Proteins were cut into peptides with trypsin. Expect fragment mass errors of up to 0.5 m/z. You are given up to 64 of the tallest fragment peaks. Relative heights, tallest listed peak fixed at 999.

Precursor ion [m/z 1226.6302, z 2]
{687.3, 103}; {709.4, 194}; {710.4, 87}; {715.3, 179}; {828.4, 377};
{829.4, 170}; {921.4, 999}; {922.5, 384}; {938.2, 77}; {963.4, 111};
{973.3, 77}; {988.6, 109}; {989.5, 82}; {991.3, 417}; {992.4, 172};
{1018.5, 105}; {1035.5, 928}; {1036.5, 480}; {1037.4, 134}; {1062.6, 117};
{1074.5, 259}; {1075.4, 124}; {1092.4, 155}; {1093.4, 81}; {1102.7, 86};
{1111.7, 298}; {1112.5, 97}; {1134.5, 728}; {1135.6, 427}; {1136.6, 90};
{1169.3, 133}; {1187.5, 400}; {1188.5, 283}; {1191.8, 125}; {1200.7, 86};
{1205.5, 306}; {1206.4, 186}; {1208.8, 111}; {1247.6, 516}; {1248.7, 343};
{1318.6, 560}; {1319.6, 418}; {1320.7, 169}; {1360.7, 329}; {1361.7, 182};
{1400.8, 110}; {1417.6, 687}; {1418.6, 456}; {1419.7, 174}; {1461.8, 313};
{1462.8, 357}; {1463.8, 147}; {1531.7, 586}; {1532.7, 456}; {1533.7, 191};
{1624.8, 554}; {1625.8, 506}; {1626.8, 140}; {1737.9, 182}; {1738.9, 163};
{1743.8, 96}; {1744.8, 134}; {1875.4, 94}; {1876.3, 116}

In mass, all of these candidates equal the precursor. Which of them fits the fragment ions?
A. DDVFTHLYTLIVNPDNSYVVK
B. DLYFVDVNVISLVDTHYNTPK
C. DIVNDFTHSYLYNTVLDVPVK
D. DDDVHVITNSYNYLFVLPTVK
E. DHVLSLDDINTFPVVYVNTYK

Answer: A
How many b and y ions match? 24 for A, 4 for B, 3 for C, 3 for D and 1 for E.

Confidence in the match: 90%
Labelled peaks:
m/z 921.4: y8
m/z 1035.5: y9
m/z 1134.5: y10
m/z 1417.6: b12
m/z 1531.7: b13
m/z 1318.6: b11
m/z 1624.8: y14
m/z 1247.6: y11
m/z 1625.8: y14 13C
m/z 1036.5: y9 13C
m/z 1418.6: b12 13C
m/z 1532.7: b13 13C
m/z 1135.6: y10 13C
m/z 1319.6: b11 13C
m/z 991.3: b8
m/z 1187.5: b10-H2O
m/z 922.5: y8 13C
m/z 828.4: b7
m/z 1462.8: y13 13C
m/z 1248.7: y11 13C
m/z 1360.7: y12
m/z 1461.8: y13
m/z 1205.5: b10
m/z 1111.7: y19^2
m/z 1188.5: b10-H2O 13C
m/z 1074.5: b9-H2O
m/z 709.4: y6
m/z 1206.4: b10 13C
m/z 1361.7: y12 13C
m/z 1737.9: y15
m/z 715.3: b6
m/z 992.4: b8 13C
m/z 829.4: b7 13C
m/z 1738.9: y15 13C
m/z 1092.4: b9
m/z 1169.3: y20^2
m/z 1075.4: b9-H2O 13C
m/z 963.4: a8
m/z 988.6: y17^2
m/z 1018.5: y9-NH3
m/z 687.3: a6
m/z 1743.8: b15
m/z 710.4: y6 13C
m/z 1102.7: y19-H2O^2
m/z 1093.4: b9 13C
m/z 973.3: b8-H2O
m/z 938.2: y16^2